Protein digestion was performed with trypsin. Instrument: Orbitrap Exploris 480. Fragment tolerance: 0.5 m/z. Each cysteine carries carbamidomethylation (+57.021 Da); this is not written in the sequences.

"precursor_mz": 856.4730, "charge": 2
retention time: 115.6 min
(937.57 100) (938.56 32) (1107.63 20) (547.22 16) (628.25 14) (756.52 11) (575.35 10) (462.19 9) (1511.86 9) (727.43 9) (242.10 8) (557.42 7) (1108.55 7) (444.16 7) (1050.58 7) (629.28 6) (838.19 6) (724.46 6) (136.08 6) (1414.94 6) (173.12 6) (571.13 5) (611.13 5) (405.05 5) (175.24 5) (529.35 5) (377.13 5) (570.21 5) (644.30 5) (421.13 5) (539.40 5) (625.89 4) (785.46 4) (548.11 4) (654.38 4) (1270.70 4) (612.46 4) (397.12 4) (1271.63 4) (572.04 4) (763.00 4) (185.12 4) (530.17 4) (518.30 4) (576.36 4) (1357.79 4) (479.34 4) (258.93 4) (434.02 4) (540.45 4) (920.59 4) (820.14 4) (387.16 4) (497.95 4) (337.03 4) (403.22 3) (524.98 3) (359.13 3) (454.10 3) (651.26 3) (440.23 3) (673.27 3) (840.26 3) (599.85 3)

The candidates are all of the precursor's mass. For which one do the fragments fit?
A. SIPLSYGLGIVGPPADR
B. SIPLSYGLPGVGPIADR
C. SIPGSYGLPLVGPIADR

SIPGSYGLPLVGPIADR, candidate C. b and y ions matched to peaks: 7 for A, 9 for B and 14 for C.

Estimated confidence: 99%
Peak labels:
136.08	immonium Y
173.12	a2
175.24	y1
628.25	y6
629.28	y6 M+1
644.30	b7-18
727.43	y7
756.52	y15^2+
920.59	y9-17
937.57	y9
938.56	y9 M+1
1050.58	y10
1107.63	y11
1108.55	y11 M+1
1270.70	y12
1271.63	y12 M+1
1357.79	y13
1414.94	y14
1511.86	y15